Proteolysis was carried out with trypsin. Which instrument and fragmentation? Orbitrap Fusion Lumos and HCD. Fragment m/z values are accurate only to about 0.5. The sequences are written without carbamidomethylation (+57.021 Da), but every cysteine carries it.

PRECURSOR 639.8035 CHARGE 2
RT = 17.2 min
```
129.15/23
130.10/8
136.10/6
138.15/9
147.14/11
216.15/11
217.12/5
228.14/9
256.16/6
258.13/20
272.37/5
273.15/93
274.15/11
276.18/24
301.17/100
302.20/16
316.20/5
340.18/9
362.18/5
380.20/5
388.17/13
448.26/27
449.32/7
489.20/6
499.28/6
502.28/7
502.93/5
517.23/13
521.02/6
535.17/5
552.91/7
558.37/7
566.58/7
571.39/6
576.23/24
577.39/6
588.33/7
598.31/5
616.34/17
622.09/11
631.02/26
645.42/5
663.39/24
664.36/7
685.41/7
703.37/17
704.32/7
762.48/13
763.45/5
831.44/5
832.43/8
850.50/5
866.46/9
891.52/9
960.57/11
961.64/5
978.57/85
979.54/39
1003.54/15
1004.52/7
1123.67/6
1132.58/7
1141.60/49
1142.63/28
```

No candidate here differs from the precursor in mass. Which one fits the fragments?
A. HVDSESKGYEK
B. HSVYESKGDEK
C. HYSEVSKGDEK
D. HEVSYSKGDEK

HYSEVSKGDEK, option C.

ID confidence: near certain, 99%
Annotation: {"y1-H2O": 129.15, "immonium Y": 136.10, "y1": 147.14, "y2-H2O": 258.13, "a2": 273.15, "y2": 276.18, "b2": 301.17, "b3": 388.17, "y4": 448.26, "y4 isotope": 449.32, "a4": 489.20, "b4-H2O": 499.28, "b9²⁺": 502.28, "b4": 517.23, "y5-H2O": 558.37, "y10²⁺": 571.39, "y5": 576.23, "y5 isotope": 577.39, "a5": 588.33, "b5-H2O": 598.31, "b5": 616.34, "precursor-H2O²⁺": 631.02, "y6-H2O": 645.42, "y6": 663.39, "y6 isotope": 664.36, "b6-H2O": 685.41, "b6": 703.37, "b6 isotope": 704.32, "y7": 762.48, "y7 isotope": 763.45, "b7": 831.44, "y8": 891.52, "y9-H2O": 960.57, "y9-H2O isotope": 961.64, "y9": 978.57, "y9 isotope": 979.54, "b9": 1003.54, "b9 isotope": 1004.52, "y10-H2O": 1123.67, "b10": 1132.58, "y10": 1141.60, "y10 isotope": 1142.63}